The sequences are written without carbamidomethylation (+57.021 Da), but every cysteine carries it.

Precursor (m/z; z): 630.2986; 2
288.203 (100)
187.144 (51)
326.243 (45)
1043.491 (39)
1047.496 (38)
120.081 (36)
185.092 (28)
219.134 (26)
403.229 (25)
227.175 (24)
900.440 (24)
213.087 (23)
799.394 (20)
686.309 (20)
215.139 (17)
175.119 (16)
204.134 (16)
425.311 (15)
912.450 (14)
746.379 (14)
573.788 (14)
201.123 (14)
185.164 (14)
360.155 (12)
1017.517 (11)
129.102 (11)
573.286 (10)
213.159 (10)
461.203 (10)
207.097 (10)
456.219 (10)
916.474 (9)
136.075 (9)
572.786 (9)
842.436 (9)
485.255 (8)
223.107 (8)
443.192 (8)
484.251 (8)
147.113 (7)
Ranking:
1. DPFTLTEHDGK, 0.99
Modified residues: none
Chemical formula: C55H82N14O20
Precursor mass error: -0.3 ppm
Share of listed intensity explained: 33%
Backbone bonds with an ion: 8 of 10
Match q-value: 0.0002
From protein: Acetylornithine deacetylase (argE, Q8X742)
Position in protein: 94-104
Protein's organism: Escherichia coli
Explained peaks:
| m/z | ion |
|---|---|
| 120.081 | Imm-F |
| 185.092 | a2+ |
| 900.440 | y8+ |
| 213.087 | b2+ |
| 799.394 | y7+ |
| 686.309 | y6+ |
| 204.134 | y2+ |
| 573.788 | y10++ M+2 |
| 360.155 | b3+ |
| 129.102 | y1-H2O+ |
| 573.286 | y10++ M+1 |
| 461.203 | b4+ |
| 456.219 | y4+ |
| 572.786 | y10++ |
| 443.192 | b4-H2O+ |
| 147.113 | y1+ |

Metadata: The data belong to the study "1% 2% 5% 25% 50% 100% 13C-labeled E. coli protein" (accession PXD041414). Sample: Escherichia coli. Escherichia coli was grown in M9 medium with glucose at several 13C atom abundances (natural abundance up to 99%) to provide partially labelled proteomes for developing and testing Aerith, a software tool that simulates and visualises isotopic envelopes of labelled peptides and metabolites. A few 50% runs were re-acquired with different precursor isolation windows. Conditions of this sample: material: cells; medium: M9 minimal medium with glucose; extract: TCA-acetone protein extract, FASP tryptic digest; treatment: 13C-glucose labelling; dose: 5% 13C atom abundance. Digest: trypsin. Mass spectrometer Orbitrap Fusion, fragmentation HCD.